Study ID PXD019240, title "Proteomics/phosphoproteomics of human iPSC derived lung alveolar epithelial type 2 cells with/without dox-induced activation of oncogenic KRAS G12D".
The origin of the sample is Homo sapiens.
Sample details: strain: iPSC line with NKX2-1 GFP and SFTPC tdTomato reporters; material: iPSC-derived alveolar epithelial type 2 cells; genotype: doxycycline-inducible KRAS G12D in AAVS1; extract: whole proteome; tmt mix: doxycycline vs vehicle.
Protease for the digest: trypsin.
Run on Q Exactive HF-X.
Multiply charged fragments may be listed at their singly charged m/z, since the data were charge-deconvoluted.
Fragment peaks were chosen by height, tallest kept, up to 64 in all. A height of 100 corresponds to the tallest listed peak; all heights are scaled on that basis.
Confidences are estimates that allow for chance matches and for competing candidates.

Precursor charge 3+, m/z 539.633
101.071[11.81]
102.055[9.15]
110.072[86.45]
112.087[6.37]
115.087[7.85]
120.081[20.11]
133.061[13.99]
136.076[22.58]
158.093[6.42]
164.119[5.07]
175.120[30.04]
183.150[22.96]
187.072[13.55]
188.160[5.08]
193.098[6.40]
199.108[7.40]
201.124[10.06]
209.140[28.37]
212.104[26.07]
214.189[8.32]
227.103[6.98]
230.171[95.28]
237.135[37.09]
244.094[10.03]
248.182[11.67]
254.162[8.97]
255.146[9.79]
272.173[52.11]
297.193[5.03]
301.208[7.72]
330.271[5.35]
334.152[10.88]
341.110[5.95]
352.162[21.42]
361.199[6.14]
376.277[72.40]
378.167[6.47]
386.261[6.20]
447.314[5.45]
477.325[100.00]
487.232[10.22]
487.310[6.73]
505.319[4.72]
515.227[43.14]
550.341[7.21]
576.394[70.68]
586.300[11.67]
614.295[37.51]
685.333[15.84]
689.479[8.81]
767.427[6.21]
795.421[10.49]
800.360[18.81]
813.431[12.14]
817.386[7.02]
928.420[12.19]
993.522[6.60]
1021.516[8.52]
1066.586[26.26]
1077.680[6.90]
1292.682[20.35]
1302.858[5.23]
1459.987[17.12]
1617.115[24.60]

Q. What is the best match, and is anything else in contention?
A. HVDYVADQIVTK[TMT6plex]
Match probability: 99%

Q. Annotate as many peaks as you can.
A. 101.071 immonium Q | 110.072 immonium H | 136.076 immonium Y | 187.072 int. AD | 201.124 int. VT | 209.140 a2 | 230.171 cleaved tag | 237.135 b2 | 244.094 int. DQ | 334.152 b3-H2O | 352.162 b3 | 376.277 y1 | 378.167 int. VDY | 477.325 y2 | 487.232 a4 | 515.227 b4 | 576.394 y3 | 586.300 a5 | 614.295 b5 | 685.333 b6 | 689.479 y4 | 800.360 b7 | 928.420 b8